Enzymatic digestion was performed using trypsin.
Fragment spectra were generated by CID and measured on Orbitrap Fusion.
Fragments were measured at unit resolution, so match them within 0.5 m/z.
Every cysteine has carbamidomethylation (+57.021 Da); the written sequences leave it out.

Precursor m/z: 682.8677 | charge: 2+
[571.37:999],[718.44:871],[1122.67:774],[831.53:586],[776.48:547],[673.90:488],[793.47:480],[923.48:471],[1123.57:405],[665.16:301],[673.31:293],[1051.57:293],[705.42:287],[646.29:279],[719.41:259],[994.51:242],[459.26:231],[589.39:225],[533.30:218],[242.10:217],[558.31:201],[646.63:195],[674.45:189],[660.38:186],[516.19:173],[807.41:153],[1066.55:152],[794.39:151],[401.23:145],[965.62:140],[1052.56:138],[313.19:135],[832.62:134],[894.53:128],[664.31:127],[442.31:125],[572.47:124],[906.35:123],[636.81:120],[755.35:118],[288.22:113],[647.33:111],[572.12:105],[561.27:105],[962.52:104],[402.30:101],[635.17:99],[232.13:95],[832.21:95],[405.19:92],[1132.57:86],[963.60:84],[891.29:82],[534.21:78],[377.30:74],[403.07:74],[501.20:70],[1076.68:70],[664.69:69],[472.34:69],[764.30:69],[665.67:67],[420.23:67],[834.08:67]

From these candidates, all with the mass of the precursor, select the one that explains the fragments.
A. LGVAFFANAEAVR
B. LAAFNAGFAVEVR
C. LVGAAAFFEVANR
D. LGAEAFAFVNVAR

LGAEAFAFVNVAR, listed as D. Matches among the b and y ions: 2 for A, 2 for B, 3 for C and 13 for D.

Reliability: probable
Ion assignments: {"b3": 242.10, "b5": 442.31, "y4": 459.26, "y5": 558.31, "a6": 561.27, "b6-H2O": 571.37, "b7": 660.38, "p-H2O²⁺": 673.90, "y6": 705.42, "y7": 776.48, "b8": 807.41, "y8": 923.48, "y9": 994.51, "y10": 1123.57}